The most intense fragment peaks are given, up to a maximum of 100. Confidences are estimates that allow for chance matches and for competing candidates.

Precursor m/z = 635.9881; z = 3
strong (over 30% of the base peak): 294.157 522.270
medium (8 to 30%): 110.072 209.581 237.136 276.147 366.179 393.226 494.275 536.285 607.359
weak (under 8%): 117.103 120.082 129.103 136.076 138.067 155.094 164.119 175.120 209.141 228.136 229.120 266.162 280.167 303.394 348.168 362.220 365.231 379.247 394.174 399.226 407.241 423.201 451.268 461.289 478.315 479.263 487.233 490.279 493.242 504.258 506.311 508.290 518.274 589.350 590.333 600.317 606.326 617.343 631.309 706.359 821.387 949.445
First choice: VQPTVFADVQDDMTIAR, leaning
Precursor neutral mass: 1904.942 Da
Fragment assignments: y1 at 175.120; y6 at 706.359; y7 at 821.387; y8 at 949.445; b2 at 228.136; imm. F at 120.082

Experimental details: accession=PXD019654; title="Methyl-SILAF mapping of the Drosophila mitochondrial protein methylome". Sample from Drosophila melanogaster. The protease here was trypsin. Fragmentation: HCD.